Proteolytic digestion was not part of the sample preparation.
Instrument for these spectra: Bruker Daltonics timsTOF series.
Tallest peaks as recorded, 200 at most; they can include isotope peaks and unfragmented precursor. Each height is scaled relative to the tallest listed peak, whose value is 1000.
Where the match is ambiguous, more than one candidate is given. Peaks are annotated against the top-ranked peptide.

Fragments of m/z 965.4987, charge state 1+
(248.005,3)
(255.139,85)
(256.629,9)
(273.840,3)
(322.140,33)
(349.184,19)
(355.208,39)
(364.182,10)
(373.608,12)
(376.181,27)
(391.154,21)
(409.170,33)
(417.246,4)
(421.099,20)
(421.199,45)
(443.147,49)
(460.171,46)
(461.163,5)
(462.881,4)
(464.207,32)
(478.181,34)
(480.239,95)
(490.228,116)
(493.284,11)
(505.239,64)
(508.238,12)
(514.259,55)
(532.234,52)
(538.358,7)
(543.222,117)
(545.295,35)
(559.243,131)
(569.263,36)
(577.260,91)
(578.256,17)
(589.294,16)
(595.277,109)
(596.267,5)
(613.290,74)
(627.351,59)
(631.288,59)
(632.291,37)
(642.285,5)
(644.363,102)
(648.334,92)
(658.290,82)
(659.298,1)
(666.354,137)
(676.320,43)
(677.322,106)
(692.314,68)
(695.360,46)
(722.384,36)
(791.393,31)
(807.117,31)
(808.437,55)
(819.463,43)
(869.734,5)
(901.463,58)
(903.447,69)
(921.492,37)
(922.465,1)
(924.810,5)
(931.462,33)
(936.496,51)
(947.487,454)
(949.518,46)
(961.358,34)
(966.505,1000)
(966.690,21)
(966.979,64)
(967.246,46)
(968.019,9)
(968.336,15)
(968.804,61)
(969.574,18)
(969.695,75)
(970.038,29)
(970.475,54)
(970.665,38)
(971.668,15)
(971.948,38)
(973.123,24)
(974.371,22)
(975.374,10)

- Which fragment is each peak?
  {"545.295": "y5", "644.363": "y6 +V", "322.140": "b3 +GTY", "421.199": "b4 +V", "508.238": "b5 +S", "595.277": "b6 +S", "791.393": "b8 +VP", "627.351": "y6-NH3", "490.228": "b5-H2O", "577.260": "b6-H2O", "676.320": "b7-H2O", "480.239": "a5", "947.487": "p-H2O", "364.182": "int(TYV)", "578.256": "b6-H2O iso1"}

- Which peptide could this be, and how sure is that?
  #1 GTYVSSVPR (secure)

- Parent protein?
  HLA class II histocompatibility antigen, DO alpha chain (HLA-DOA, P06340), residues 242 to 250.